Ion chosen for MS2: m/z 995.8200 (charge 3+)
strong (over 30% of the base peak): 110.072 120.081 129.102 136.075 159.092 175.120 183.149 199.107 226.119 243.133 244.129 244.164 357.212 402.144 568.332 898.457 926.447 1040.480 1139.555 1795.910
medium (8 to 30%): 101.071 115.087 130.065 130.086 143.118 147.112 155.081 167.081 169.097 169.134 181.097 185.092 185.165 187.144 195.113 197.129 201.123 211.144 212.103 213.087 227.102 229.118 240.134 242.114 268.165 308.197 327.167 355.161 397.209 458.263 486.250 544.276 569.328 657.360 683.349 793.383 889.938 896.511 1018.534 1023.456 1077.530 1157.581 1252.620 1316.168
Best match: SGVLEWC[Carbamidomethyl]TGTVPIGEFLVNNEDGAHKR
Reliability: high
Chemical formula: C130H201N37O42S
Explained intensity: 62%
Bonds covered: 14 of 26
Protein match: Serine-protein kinase ATM (ATM, Q13315)
Position in protein: 2764-2790
Stretches of unproven order: S1-V3, T8-V11, P12-I13, G14-F16, N20-E21, G23-K26
Annotation:
b3	244.129
imm W	159.092
y5	568.332
y1	175.120
y16^2+	898.457
imm F	120.081
b3-18	226.119
internal PI-28	183.149
y9	1040.480
imm H	110.072
internal LE	243.133
y10	1139.555
y16	1795.910
y8	926.447
b4	357.212
y6	683.349
internal VP	197.129
internal PIGE	397.209
internal VP-28	169.134
y19-17^2+	1018.534
internal PI	211.144
internal PIG	268.165
y14^2+	793.383
y11	1252.620
internal PIGEFL	657.360
y9-17	1023.456
y20^2+	1077.530
y16-17^2+	889.938
a5	458.263
internal PIGEF	544.276
b5	486.250
y21^2+	1157.581
internal TV	201.123

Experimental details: Sample from Homo sapiens. Recorded for this sample: material: peripheral blood mononuclear cells; treatment: untreated control; extract: nuclear proteins; method: Q Exactive LC-MS/MS. Proteolytic enzyme: trypsin. How were the ions fragmented? By HCD.